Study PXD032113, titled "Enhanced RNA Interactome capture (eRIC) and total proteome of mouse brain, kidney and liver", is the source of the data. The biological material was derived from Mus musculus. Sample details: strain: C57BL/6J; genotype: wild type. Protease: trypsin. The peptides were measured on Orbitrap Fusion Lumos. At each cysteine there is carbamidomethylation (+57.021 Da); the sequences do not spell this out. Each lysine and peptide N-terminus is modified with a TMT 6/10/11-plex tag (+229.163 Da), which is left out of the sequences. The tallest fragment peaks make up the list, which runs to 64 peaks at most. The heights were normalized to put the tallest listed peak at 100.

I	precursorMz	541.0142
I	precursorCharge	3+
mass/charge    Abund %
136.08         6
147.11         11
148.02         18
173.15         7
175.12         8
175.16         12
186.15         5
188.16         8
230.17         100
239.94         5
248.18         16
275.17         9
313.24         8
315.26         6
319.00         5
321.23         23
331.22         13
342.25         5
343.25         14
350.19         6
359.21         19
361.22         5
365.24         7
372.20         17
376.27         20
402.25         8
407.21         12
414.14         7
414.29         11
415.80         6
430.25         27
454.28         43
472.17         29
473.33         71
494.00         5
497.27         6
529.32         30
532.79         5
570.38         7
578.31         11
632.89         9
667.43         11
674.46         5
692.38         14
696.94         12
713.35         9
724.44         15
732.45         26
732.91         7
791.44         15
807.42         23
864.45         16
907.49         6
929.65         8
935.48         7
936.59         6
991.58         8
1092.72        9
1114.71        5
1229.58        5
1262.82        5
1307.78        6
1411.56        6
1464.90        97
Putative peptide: EAVYVKPK, 0.99
Modified residues: only the fixed ones
Formula: C68[13C]12H132N13[15N]3O18
Precursor mass error: -0.7 ppm
Intensity explained: 36%
Backbone bonds with an ion: 7 of 7
Protein: Latent-transforming growth factor beta-binding protein 1 (Ltbp1, Q8CG19)
Position in protein: 745-752
Protein's organism: Mus musculus
Precursor neutral mass: 1620.021 Da
Order not shown by the fragments: none
Fragment assignments: 136.08 = immonium Y; 230.17 = tag ion; 331.22 = a1; 359.21 = b1; 376.27 = y1; 402.25 = a2; 415.80 = y3^2; 430.25 = b2; 473.33 = y2; 529.32 = b3; 692.38 = b4; 791.44 = b5; 929.65 = y4; 1092.72 = y5; 1262.82 = y7